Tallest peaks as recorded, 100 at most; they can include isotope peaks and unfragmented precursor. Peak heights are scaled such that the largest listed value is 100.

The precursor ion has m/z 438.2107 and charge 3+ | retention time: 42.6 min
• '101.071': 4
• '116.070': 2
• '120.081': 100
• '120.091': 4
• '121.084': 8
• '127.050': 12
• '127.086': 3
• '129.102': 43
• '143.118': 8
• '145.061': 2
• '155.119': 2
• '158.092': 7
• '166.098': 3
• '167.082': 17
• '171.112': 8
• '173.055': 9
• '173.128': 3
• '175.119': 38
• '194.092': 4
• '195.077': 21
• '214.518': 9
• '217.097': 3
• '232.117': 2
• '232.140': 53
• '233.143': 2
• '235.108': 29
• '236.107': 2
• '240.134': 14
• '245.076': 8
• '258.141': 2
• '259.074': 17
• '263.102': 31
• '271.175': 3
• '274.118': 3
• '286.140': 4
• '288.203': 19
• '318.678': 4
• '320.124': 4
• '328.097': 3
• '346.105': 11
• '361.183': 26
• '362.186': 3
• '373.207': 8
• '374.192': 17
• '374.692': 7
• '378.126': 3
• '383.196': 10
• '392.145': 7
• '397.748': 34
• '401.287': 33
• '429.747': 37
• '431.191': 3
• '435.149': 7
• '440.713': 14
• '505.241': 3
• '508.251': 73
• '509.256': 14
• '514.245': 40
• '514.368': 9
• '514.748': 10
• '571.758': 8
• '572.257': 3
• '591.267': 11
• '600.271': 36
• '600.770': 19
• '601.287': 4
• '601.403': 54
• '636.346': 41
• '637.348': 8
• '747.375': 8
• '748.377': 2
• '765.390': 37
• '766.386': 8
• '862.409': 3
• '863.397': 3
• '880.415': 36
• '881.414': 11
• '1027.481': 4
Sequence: IGDFDEKFEGR
Chance of being right: 0.99
Not ruled out: none
Elemental formula: C58H85N15O20; Error: +0.6 ppm; Intensity explained: 67%; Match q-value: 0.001; Species: Dreissena polymorpha; Stretches of unproven order: none
Peaks accounted for: imm. F (120.081); imm. F isotope (121.084); a2 (143.118); GD-28 internal (145.061); y1-17 (158.092); b2 (171.112); GD internal (173.055); y1 (175.119); y2 (232.140); y2 isotope (233.143); DF-28 internal (235.108); DE internal (245.076); a3 (258.141); DF internal (263.102); b3 (286.140); y5^2+ (318.678); GDF internal (320.124); y3 (361.183); y3 isotope (362.186); y6-18^2+ (374.192); y6-18^2+ isotope (374.692); DFD internal (378.126); y6^2+ (383.196); FDE internal (392.145); GDFD internal (435.149); y7^2+ (440.713); y8-18^2+ (505.241); y4 (508.251); y4 isotope (509.256); y8^2+ (514.245); y8^2+ isotope (514.748); y9^2+ (571.758); y9^2+ isotope (572.257); y10-18^2+ (591.267); y10^2+ (600.271); y10^2+ isotope (600.770); y5 (636.346); y5 isotope (637.348); y6-18 (747.375); y6-18 isotope (748.377); y6 (765.390); y7-18 (862.409); y7-17 (863.397); y7 (880.415); y7 isotope (881.414); y8 (1027.481)

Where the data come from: The sample was taken from Dreissena polymorpha. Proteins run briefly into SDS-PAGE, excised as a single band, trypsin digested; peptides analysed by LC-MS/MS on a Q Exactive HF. Digested with trypsin.